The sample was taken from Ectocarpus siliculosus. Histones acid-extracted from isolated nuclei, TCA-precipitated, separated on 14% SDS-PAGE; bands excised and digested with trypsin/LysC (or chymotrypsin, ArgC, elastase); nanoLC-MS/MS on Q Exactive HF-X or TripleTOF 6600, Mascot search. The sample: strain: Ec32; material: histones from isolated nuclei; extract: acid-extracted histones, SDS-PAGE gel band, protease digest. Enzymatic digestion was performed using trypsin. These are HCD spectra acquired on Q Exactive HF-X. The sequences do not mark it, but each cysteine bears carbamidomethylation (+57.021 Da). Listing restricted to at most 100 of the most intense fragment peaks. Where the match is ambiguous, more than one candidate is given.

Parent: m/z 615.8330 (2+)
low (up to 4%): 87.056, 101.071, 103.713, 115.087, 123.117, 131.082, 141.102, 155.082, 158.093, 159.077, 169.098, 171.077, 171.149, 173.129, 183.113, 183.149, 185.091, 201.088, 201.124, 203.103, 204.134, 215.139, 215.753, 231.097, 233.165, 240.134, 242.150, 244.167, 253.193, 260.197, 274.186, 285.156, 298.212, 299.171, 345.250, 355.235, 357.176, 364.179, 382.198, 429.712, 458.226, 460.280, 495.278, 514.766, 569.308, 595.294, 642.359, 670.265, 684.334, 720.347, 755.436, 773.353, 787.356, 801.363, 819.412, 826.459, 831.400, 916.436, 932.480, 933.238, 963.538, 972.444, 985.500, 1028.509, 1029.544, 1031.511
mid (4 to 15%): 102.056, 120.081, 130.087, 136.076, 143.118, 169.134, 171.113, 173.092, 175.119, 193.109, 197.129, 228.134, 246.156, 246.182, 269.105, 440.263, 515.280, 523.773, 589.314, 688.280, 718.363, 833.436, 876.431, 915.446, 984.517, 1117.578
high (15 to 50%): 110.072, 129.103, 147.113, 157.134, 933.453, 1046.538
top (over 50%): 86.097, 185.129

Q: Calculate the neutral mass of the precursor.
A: It comes to 1229.651 Da, via (m/z − 1.00728) × 2.

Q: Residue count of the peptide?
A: It contains 12 residues.

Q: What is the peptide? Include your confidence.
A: IALGGTEEDVVK
Confidence: very high
Lower-ranked matches: nothing close

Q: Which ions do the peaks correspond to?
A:
* 147.113 = y(1)
* 246.182 = y(2)
* 345.250 = y(3)
* 460.280 = y(4)
* 589.314 = y(5)
* 718.363 = y(6)
* 819.412 = y(7)
* 876.431 = y(8)
* 933.453 = y(9)
* 1046.538 = y(10)
* 523.773 = y(10)^2+
* 1117.578 = y(11)
* 185.129 = b(2)
* 298.212 = b(3)
* 355.235 = b(4)
* 129.103 = y(1)-18
* 130.087 = y(1)-17
* 429.712 = y(8)-18^2+
* 915.446 = y(9)-18
* 916.436 = y(9)-17
* 458.226 = y(9)-18^2+
* 514.766 = y(10)-18^2+
* 157.134 = a(2)
* 131.082 = int GT-28
* 143.118 = int LG-28
* 159.077 = int GT
* 171.113 = int LG
* 203.103 = int TE-28
* 228.134 = int LGG
* 231.097 = int TE
* 242.150 = int ALG
* 299.171 = int ALGG
* 86.097 = immonium L/I
* 102.056 = immonium E

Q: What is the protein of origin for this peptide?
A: Acetohydroxy-acid reductoisomerase (Esi_0021_0135, D7FQZ4), residues 78 to 89.

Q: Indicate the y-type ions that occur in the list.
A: y1, y2, y3, y4, y5, y6, y7, y8, y9, y10 and y11.